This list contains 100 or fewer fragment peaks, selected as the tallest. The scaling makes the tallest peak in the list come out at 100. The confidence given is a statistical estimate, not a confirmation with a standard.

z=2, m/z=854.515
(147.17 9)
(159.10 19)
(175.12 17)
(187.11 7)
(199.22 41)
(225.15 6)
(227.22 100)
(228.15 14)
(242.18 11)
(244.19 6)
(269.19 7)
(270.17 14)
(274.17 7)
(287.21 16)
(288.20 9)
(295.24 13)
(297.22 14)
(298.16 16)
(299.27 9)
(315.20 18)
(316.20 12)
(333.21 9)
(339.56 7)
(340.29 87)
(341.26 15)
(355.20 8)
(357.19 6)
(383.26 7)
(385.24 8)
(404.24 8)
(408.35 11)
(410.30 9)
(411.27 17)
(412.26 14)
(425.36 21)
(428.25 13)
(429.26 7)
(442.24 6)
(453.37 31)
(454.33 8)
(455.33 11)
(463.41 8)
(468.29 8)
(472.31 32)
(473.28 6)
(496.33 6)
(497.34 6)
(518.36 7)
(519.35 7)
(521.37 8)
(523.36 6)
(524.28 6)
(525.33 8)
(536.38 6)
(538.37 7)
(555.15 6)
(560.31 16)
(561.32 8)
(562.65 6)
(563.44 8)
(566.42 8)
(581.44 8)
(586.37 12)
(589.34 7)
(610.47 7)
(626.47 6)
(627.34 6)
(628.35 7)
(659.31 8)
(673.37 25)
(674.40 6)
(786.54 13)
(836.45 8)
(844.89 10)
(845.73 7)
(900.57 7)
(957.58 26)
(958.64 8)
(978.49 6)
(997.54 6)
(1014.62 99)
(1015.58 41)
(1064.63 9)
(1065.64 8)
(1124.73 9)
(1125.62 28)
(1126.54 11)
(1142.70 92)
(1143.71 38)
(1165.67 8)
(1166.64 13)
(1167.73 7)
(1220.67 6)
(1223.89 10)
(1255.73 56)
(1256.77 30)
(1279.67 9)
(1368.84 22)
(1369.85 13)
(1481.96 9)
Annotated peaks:
* 175.12 = y(1)
* 274.17 = y(2)
* 472.31 = y(4)
* 586.37 = y(5)
* 673.37 = y(6)
* 786.54 = y(7)
* 900.57 = y(8)
* 957.58 = y(9)
* 1014.62 = y(10)
* 1142.70 = y(11)
* 1255.73 = y(12)
* 628.35 = y(12)++
* 1368.84 = y(13)
* 1481.96 = y(14)
* 227.22 = b(2)
* 340.29 = b(3)
* 453.37 = b(4)
* 566.42 = b(5)
* 357.19 = y(3)-H2O
* 455.33 = y(4)-NH3
* 997.54 = y(10)-NH3
* 1125.62 = y(11)-NH3
* 199.22 = a(2)
* 425.36 = a(4)
* 473.28 = y(4) 13C
* 674.40 = y(6) 13C
* 958.64 = y(9) 13C
* 1015.58 = y(10) 13C
* 1126.54 = y(11)-NH3 13C
* 1143.71 = y(11) 13C
* 1256.77 = y(12) 13C
* 1369.85 = y(13) 13C
Assignment: LLLLLQGGNLSNPTVR - very high, 99%
Mods: none
Elemental formula: C76H134N22O22
Organism: Trypanosoma brucei
Order not shown by the fragments: P13-T14

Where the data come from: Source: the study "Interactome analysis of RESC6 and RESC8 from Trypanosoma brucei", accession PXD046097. Taxonomy: Trypanosoma brucei. Conditions of this sample: strain: procyclic form 29-13; material: mitochondrial extract; extract: streptavidin pulldown of biotinylated proteins; genotype: RESC6-TurboID, RESC14 RNAi. Proteins were proteolysed with trypsin. These are HCD spectra acquired on Orbitrap Fusion Lumos. Low-resolution MS/MS; allow 0.5 m/z on fragment masses.